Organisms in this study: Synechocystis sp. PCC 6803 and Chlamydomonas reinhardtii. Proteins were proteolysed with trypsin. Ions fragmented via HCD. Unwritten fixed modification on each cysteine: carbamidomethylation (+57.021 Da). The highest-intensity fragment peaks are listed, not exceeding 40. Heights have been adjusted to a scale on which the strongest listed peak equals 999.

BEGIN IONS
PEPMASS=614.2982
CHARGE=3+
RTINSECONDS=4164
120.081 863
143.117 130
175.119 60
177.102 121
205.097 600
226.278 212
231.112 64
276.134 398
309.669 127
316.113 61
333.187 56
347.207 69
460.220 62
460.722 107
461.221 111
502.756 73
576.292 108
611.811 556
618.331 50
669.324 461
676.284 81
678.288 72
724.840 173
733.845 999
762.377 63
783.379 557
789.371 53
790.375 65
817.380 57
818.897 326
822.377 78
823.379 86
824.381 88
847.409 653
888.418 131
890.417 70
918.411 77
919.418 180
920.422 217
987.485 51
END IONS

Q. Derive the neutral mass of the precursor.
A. With 1.00728 as the proton mass, (m/z − 1.00728) × 3 = 1839.873 Da.

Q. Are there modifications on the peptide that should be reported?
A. No.

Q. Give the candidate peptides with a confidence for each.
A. FGAVEDAFVATDRETGR, 99%

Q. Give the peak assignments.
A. y(1) at 175.119; y(3) at 333.187; y(5) at 618.331; y(5)++ at 309.669; y(9)++ at 502.756; y(10)++ at 576.292; y(11)++ at 611.811; y(12)++ at 669.324; y(13)++ at 733.845; y(14)++ at 783.379; y(15)++ at 818.897; y(16)++ at 847.409; b(2) at 205.097; b(3) at 276.134; y(7)-NH3 at 817.380; y(8)-NH3 at 888.418; y(9)-NH3 at 987.485; y(13)-H2O++ at 724.840; a(2) at 177.102; int(EDA) at 316.113; imm(F) at 120.081

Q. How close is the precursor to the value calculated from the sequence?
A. The m/z should be 614.2990 in theory, so the error is -1.3 ppm.